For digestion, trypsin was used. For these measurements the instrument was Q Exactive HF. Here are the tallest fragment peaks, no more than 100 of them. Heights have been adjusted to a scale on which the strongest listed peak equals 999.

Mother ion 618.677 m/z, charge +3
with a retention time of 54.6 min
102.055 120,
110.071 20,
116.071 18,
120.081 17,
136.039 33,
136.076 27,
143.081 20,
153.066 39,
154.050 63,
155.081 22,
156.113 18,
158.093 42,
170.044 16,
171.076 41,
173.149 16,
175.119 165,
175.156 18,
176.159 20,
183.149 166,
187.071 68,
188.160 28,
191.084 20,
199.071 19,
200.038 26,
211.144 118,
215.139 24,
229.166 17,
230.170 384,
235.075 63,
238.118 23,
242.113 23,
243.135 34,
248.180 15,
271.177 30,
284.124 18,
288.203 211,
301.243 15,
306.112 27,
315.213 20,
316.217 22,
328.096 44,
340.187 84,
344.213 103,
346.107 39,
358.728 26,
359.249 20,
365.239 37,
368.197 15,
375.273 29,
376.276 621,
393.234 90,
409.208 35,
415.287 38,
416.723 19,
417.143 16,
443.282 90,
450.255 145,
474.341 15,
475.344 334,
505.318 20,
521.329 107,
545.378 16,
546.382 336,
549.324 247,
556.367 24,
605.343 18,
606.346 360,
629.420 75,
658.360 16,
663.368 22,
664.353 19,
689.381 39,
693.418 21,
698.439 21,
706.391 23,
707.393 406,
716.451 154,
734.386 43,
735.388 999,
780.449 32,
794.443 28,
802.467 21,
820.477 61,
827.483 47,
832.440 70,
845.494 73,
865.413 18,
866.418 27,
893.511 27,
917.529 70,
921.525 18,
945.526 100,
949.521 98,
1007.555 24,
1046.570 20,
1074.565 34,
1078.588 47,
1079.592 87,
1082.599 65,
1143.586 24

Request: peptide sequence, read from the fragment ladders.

Charge 3+ and m/z 618.677 put the neutral mass of the precursor at 1853.009 Da.

Stepping through the y ions from the C-terminus, beginning from water plus a proton (19.018):
y1 376.276: +357.258 = K(+229.16)
y2 475.344: +99.068 = V
y3 546.382: +71.038 = A
y4 693.418: +147.036 = M(+15.99)
y5 780.449: +87.031 = S
Between the last y ion and the whole peptide (MH+): 1073.57 = an unresolved gap

b ions in order from the N-terminus, measured from a proton (1.007):
b1 393.234: +392.227 = Y with the terminal +229.16
b2 450.255: +57.021 = G
b3 549.324: +99.069 = V
b4 606.346: +57.022 = G
b5 735.388: +129.042 = E
b6 832.440: +97.052 = P
b7 945.526: +113.086 = L/I
b8 1074.565: +129.039 = E

The spectrum is assigned to [TMT6plex]-YGVGEPLESM[Oxidation]AVK[TMT6plex], calculated mass 1853.001 Da. The ladders do not distinguish L from I.

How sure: firm
Identified fragments:
- 376.28: y1
- 475.34: y2
- 546.38: y3
- 693.42: y4
- 780.45: y5
- 393.23: b1
- 450.26: b2
- 549.32: b3
- 606.35: b4
- 735.39: b5
- 832.44: b6
- 945.53: b7
- 1074.57: b8
- 359.25: y1-NH3
- 629.42: y4-CH4SO
- 716.45: y5-CH4SO
- 845.49: y6-CH4SO
- 1143.59: b9-H2O
- 365.24: a1
- 521.33: a3
- 707.39: a5
- 917.53: a7
- 1046.57: a8
- 183.15: int PL-CO
- 187.07: int GE
- 211.14: int PL
- 215.14: int LE-CO
- 235.08: int SM[Oxidation]
- 243.14: int LE
- 284.12: int GEP
- 306.11: int SM[Oxidation]A
- 340.19: int EPL
- 102.06: E immonium
- 136.08: Y immonium
- 230.17: cleaved tag